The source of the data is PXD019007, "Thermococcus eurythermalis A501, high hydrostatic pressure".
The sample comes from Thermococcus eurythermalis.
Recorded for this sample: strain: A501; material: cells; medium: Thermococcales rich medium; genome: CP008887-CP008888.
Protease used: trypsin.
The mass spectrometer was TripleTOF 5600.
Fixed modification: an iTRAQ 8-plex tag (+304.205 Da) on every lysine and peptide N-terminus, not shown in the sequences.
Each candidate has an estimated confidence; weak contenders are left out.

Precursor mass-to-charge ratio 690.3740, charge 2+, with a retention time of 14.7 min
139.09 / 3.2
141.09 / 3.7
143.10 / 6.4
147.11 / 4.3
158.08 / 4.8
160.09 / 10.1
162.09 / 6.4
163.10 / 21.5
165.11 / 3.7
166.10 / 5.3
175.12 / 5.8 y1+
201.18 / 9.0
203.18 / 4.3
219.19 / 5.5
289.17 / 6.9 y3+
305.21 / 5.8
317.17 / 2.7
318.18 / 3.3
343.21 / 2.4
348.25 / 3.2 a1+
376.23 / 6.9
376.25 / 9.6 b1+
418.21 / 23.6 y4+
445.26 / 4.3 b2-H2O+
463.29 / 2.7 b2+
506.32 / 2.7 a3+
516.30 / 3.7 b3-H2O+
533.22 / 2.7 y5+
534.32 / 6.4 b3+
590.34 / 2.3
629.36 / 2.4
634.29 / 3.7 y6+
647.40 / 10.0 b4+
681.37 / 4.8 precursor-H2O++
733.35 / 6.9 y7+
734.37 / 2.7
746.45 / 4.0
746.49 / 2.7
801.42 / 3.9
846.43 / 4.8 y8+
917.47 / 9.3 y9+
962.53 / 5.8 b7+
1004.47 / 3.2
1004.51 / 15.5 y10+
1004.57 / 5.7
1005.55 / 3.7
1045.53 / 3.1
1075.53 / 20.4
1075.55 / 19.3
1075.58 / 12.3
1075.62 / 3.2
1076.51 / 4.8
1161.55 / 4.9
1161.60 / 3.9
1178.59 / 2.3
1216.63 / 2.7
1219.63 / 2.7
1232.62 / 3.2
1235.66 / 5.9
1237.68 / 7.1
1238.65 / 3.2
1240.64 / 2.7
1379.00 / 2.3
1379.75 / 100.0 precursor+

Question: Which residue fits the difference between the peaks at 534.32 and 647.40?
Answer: Taking the difference yields 113.08, in agreement with leucine or isoleucine (L/I), residue mass 113.08.

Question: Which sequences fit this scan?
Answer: ASAIVTDEGGR (confidence 0.99)

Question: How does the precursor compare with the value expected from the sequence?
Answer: The expected m/z is 690.3752, making the error -1.8 ppm.

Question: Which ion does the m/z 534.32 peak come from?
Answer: The ion observed at m/z 534.32 is b3+. It represents the first 3 residues (ASA), charge 1+.